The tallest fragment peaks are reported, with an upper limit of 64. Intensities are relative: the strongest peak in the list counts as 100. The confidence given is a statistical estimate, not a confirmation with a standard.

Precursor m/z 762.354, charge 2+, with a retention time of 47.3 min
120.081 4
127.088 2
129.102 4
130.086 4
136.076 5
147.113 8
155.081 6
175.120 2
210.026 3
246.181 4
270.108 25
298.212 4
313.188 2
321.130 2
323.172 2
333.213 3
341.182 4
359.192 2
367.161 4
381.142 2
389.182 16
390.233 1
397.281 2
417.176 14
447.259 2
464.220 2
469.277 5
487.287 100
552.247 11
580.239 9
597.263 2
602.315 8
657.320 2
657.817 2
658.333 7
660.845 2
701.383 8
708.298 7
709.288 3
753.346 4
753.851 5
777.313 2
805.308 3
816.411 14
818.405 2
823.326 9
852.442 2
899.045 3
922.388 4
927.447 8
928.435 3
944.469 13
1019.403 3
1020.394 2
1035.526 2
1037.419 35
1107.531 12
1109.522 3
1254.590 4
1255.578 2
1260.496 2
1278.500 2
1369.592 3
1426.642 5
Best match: PGDFYQDVDPGSVK [confident]
Elemental formula: C68H98N16O24
Calculated monoisotopic mass: 1522.6940 Da
Cleavages seen: 13 of 13
Protein match: DNA-directed RNA polymerase subunit beta' (rpoC2, P73334)
Residues: 674-687
Protein's organism: Synechocystis sp.
Residues whose order the peaks leave open: none
Matched peaks: imm(F) = 120.081 | a2 = 127.088 | y1-H2O = 129.102 | y1-NH3 = 130.086 | imm(Y) = 136.076 | y1 = 147.113 | b2 = 155.081 | y2 = 246.181 | b3 = 270.108 | y3 = 333.213 | internal PGSV = 341.182 | a4 = 389.182 | y4 = 390.233 | b4 = 417.176 | y9-NH3²⁺ = 464.220 | y5-H2O = 469.277 | y5 = 487.287 | a5 = 552.247 | b5 = 580.239 | y6 = 602.315 | y7 = 701.383 | b6 = 708.298 | parent-H2O²⁺ = 753.346 | parent-H2O²⁺ 13C = 753.851 | b7-H2O = 805.308 | y8 = 816.411 | b7 = 823.326 | b8 = 922.388 | y9-NH3 = 927.447 | y9 = 944.469 | b9-H2O = 1019.403 | b9-NH3 = 1020.394 | b9 = 1037.419 | y10 = 1107.531 | y11 = 1254.590 | y13 = 1426.642

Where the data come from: The sample was taken from Synechocystis sp. PCC 6803 substr. GT-S. Sample conditions: treatment: BS3 chemical cross-linking. The digesting enzyme was trypsin. Tandem mass spectra were obtained on Q Exactive HF.